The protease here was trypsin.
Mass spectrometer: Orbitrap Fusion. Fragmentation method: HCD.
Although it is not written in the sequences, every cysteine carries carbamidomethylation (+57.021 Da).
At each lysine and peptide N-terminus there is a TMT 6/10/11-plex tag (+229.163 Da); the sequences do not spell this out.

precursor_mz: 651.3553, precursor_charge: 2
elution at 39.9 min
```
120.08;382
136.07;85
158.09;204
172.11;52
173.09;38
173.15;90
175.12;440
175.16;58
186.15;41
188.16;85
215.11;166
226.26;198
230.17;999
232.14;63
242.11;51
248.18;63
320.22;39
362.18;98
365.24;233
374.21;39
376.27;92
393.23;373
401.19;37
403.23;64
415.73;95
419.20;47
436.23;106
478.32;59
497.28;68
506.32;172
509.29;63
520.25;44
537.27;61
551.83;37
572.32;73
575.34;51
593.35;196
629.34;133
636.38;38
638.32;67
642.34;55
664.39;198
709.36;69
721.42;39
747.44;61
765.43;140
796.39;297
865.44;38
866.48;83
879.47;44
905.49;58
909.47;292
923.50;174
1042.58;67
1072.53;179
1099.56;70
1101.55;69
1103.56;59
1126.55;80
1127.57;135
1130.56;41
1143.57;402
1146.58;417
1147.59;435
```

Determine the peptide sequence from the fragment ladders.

The precursor has m/z 651.3553 and charge 2+, which gives a neutral mass of 1300.696 Da.

From the C-terminus, the y series, with water plus one proton (19.018) as its origin:
y1 175.12: +156.10 = R
y2 232.14: +57.02 = G
y4 436.23: +204.09 = a gap that may be F + G (this step gives no order)
y5 537.27: +101.04 = T
y6 638.32: +101.05 = T
y7 709.36: +71.04 = A
y8 796.39: +87.03 = S
y9 909.47: +113.08 = L/I
The whole peptide (MH+) lies 392.23 above the last y ion, matching Y with the terminal +229.16

From a start of one proton (1.007), the b ions read from the N-terminal end:
b1 393.23: +392.22 = Y with the terminal +229.16
b2 506.32: +113.09 = L/I
b3 593.35: +87.03 = S
b4 664.39: +71.04 = A
b5 765.43: +101.04 = T
b6 866.48: +101.05 = T
b7 923.50: +57.02 = G
The whole peptide (MH+ - H2O) lies 360.19 above the last b ion, matching a gap of unknown composition

Given the precursor mass, the b ion at 923.50 and the y ion at 232.14 break bonds that are 147.07 apart: F

The matched sequence, YLSATTGFGR, has a theoretical mass of 1300.698 Da. The masses do not tell L from I, so that choice is not read from the ladders.

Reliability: confident
Peak assignments: 175.12 is y1, 232.14 is y2, 436.23 is y4, 537.27 is y5, 638.32 is y6, 709.36 is y7, 796.39 is y8, 909.47 is y9, 393.23 is b1, 506.32 is b2, 593.35 is b3, 664.39 is b4, 765.43 is b5, 866.48 is b6, 923.50 is b7, 158.09 is y1-NH3, 215.11 is y2-NH3, 362.18 is y3-NH3, 419.20 is y4-NH3, 520.25 is y5-NH3, 575.34 is b3-H2O, 905.49 is b7-H2O, 365.24 is a1, 478.32 is a2, 642.34 is p-H2O++, 173.09 is internal AT, 120.08 is imm(F), 136.07 is imm(Y), 230.17 is whole tag